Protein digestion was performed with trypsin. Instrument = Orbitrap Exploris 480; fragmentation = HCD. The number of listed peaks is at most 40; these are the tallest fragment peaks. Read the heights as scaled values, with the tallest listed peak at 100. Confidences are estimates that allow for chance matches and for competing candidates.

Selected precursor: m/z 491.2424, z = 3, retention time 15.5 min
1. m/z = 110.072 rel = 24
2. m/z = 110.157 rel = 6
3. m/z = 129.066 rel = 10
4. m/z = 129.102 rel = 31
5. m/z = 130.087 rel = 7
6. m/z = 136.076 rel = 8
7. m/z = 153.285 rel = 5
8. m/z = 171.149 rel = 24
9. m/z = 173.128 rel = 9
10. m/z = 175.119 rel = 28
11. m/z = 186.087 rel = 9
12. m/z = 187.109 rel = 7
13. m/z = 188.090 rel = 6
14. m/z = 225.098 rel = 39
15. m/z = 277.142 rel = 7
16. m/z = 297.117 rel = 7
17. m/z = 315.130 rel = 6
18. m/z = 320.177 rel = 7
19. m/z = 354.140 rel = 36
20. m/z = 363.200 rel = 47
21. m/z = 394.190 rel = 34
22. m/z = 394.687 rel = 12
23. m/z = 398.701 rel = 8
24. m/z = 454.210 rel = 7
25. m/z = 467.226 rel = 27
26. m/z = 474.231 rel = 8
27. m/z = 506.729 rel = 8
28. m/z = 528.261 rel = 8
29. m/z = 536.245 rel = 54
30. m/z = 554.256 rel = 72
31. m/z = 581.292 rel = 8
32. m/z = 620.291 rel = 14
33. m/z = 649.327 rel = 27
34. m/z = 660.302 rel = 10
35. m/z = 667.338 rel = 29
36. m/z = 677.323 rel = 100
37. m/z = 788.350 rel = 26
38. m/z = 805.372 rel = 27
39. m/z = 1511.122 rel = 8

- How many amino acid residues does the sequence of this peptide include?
  13 residues.

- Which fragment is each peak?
  y1 175.119
y3 363.200
y5 620.291
y6 677.323
y7 805.372
b2 225.098
b3 354.140
b4 467.226
b5 554.256
b6 667.338
y4-H2O 474.231
y6-NH3 660.302
y7-NH3 788.350
y7-H2O^2+ 394.190
y7-NH3^2+ 394.687
b5-H2O 536.245
b6-H2O 649.327
QG internal 186.087
GQE-H2O internal 297.117
GQE internal 315.130
imm. H 110.072

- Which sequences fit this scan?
  - SHELSIQGQESTR - 0.99

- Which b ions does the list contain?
  b2, b3, b4, b5 and b6.